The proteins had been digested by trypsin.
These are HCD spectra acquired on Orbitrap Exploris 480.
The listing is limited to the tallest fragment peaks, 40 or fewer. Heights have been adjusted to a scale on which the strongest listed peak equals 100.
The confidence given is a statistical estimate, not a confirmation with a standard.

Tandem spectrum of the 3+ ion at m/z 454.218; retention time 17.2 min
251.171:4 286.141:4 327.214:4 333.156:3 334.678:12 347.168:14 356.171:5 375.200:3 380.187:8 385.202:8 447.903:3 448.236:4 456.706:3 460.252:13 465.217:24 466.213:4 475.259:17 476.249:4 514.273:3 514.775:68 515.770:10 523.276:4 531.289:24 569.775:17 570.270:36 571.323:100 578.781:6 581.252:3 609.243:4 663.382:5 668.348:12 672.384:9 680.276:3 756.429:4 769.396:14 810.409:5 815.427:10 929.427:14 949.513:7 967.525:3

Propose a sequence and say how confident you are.
GFQVC(cam)THAIGDR
Posterior probability: 99%

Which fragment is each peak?
mz,ion
286.14,int(IGD)
333.16,b3
334.68,y6^2
347.17,y3
375.20,int(FQV)
385.20,y7^2
456.71,y8-17^2
460.25,y4
465.22,y8^2
531.29,y5
569.78,y10-18^2
570.27,y10-17^2
578.78,y10^2
668.35,y6
769.40,y7
929.43,y8